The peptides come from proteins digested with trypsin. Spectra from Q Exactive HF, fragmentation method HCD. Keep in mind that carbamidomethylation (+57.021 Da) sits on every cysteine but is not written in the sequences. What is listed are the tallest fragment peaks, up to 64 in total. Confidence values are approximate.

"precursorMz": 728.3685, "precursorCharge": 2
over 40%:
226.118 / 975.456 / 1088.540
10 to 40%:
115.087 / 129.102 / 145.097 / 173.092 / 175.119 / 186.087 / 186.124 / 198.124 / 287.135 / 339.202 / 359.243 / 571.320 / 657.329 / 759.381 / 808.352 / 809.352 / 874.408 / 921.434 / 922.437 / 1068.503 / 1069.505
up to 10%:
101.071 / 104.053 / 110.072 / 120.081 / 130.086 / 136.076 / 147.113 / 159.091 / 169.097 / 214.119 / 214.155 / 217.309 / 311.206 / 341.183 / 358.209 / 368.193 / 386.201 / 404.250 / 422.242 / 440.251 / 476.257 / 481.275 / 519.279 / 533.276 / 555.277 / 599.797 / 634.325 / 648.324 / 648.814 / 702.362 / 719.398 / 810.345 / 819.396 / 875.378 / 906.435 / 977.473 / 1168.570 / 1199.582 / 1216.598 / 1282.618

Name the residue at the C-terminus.
Residue: arginine (R).

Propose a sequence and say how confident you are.
AAPQITDGMPDAIR - 99%

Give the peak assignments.
175.119 [y1] | 359.243 [y3] | 571.320 [y5] | 702.362 [y6] | 759.381 [y7] | 874.408 [y8] | 975.456 [y9] | 1088.540 [y10] | 1216.598 [y11] | 657.329 [y12(2+)] | 368.193 [b4] | 481.275 [b5] | 1199.582 [y11-NH3] | 599.797 [y11-H2O(2+)] | 648.324 [y12-H2O(2+)] | 648.814 [y12-NH3(2+)] | 115.087 [a2] | 339.202 [int. PQI] | 440.251 [int. PQIT] | 555.277 [int. PQITD] | 101.071 [imm. Q] | 104.053 [imm. M]

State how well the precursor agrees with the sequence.
Using the theoretical m/z of 728.3667, one obtains an error of +2.5 ppm.

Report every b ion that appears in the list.
b4 and b5.